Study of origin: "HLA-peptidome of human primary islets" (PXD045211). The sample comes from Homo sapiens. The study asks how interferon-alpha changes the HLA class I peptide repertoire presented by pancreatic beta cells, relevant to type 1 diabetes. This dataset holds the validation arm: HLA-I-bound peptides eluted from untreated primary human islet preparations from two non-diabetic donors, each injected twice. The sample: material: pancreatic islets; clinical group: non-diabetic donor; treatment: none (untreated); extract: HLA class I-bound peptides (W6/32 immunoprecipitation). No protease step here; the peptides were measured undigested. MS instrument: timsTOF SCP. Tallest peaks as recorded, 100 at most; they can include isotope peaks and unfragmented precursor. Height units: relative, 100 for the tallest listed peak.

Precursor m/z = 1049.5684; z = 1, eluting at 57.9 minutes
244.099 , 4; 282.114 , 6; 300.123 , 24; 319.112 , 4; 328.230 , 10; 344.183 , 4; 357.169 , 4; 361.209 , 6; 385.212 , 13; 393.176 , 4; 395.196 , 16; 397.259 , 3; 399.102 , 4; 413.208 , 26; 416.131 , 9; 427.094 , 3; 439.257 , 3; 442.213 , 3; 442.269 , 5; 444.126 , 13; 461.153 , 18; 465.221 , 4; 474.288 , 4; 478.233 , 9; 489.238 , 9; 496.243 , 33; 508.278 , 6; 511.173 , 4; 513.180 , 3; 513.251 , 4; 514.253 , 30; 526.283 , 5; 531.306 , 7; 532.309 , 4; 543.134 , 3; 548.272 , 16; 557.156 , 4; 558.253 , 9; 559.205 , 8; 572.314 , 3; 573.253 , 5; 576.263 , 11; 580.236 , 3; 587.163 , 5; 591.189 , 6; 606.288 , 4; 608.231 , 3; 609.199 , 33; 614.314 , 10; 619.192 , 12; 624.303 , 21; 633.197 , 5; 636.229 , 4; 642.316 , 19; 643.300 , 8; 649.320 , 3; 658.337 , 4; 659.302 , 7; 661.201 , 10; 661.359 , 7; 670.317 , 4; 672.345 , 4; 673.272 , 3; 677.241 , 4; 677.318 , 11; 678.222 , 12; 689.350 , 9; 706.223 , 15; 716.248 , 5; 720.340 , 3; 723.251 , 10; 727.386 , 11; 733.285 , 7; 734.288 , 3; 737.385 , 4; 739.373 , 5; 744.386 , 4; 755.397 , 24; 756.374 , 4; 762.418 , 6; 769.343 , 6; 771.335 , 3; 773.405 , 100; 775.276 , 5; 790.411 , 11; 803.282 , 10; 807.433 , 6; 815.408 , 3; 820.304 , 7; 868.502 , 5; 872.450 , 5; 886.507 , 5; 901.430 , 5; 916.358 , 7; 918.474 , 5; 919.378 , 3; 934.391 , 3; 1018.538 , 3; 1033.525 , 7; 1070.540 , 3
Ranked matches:
1. YLPDSLTQL, 0.99
Monoisotopic mass: 1048.5441 Da
Mass error: +16.2 ppm
Intensity explained: 39%
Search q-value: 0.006
Protein match: Leucine-rich repeat-containing protein 1 (LRRC1, Q9BTT6)
Position in protein: 165-173
Protein's organism: Homo sapiens
Residues whose order the peaks leave open: P3-D4
Assignments:
y3: 361.209
y4: 474.288
y7: 773.405
y8: 886.507
b4: 489.238
b5: 576.263
b6: 689.350
b7: 790.411
b8: 918.474
y6-18: 658.337
y6-17: 659.302
y7-18: 755.397
y7-17: 756.374
y8-18: 868.502
b5-18: 558.253
b8-17: 901.430
a5: 548.272
a6: 661.359
int. PDS-18: 282.114
int. PDS: 300.123
int. LPDS: 413.208
int. PDSLT: 514.253
int. PDSLTQ: 642.316